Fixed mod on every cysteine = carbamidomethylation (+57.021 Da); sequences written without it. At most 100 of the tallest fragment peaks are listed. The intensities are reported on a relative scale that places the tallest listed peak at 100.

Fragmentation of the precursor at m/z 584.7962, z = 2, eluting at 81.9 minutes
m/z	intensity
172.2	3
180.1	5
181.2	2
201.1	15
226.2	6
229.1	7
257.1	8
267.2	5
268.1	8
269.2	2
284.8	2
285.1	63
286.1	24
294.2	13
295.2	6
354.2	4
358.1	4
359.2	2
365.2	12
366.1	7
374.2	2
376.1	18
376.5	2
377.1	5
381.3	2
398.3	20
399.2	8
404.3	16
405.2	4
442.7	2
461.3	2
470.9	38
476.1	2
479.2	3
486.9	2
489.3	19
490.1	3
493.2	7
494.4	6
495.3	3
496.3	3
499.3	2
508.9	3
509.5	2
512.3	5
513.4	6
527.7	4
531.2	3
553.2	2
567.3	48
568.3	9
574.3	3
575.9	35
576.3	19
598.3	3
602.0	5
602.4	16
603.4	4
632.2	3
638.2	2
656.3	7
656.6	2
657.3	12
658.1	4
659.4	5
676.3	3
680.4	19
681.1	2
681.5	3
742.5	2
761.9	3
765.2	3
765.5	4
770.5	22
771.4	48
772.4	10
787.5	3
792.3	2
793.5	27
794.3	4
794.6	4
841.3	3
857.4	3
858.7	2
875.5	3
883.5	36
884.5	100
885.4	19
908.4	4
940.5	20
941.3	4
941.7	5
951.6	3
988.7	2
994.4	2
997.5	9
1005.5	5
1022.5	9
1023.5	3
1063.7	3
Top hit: DIM[+15.9949]ILYDAAK
Certainty: 99%
Bonds covered: 7 of 9 | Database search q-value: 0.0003 | Protein: Uncharacterized protein (AB1Y20_008381, A0AB34IT27) | Protein positions: 134-143 | Organism: Prymnesium parvum | Neutral mass: 1167.578 Da | Residues whose order the peaks leave open: D1-I2, D7-A8
Fragment assignments:
y4	404.3
y5	567.3
y6	680.4
y7	793.5
y8	940.5
y8 2+	470.9
b2	229.1
b3	376.1
b4	489.3
b5	602.4
b6	765.5
b8	951.6
b9	1022.5
b3-H2O	358.1
a4	461.3
a2 or y2-NH3	201.1
prec-H2O 2+	575.9
y4 isotope	405.2
b4 isotope	490.1
y5 isotope	568.3
b5 isotope	603.4
y8 isotope	941.3
b9 isotope	1023.5

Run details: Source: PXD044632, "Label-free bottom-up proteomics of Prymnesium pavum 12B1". Source organism: Prymnesium parvum. Conditions of this sample: strain: 12B1; material: lyophilized cell pellet; extract: tryptic peptides (urea/SDS lysate). Digestion was done with trypsin. Instrument: Orbitrap Fusion (fragmentation by CID). Fragments were measured at unit resolution, so match them within 0.5 m/z.